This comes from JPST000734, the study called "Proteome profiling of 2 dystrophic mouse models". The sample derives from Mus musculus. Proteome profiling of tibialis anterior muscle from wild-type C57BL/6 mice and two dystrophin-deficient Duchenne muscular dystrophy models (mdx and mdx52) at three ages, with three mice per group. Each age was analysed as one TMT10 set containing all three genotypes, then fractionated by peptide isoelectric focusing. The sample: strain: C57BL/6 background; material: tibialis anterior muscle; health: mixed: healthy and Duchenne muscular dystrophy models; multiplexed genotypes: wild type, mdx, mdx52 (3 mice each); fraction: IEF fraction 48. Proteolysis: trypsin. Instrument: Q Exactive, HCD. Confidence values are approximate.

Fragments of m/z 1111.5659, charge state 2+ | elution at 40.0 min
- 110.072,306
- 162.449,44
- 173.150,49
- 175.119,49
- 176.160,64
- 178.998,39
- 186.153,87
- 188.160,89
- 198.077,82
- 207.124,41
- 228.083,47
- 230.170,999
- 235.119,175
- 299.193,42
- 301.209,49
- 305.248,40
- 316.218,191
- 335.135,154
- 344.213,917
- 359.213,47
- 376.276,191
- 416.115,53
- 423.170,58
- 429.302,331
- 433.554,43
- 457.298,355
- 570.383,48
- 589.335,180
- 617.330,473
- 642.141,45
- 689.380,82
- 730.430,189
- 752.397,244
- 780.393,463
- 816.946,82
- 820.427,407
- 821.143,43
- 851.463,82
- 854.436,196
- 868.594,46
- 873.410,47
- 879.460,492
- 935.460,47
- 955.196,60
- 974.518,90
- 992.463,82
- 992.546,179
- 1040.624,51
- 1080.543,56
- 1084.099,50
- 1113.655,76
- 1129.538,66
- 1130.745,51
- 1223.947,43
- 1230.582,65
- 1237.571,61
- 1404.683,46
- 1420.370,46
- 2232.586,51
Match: [+229.1629]-NIC[+57.0215]YVITHGDAK[+229.1629]DQ[+0.9840]E [95%]
Modified residues: a TMT 6/10/11-plex tag on the N-terminus, carbamidomethylation on C3, a TMT 6/10/11-plex tag on K12 and deamidation on Q14
Chemical formula: C90[13C]8H154N22[15N]2O32S
Calculated monoisotopic mass: 2221.1091 Da
Cleavages seen: 9 of 14
Peak labels: 110.072 -> immonium H, 230.170 -> intact tag, 316.218 -> a1, 344.213 -> b1, 423.170 -> int C[+57.0215]YV, 429.302 -> a2, 457.298 -> b2, 589.335 -> a3, 617.330 -> b3, 752.397 -> a4, 780.393 -> b4, 820.427 -> y5, 851.463 -> a5, 879.460 -> b5, 935.460 -> y6, 992.546 -> b6, 1129.538 -> y8, 1230.582 -> y9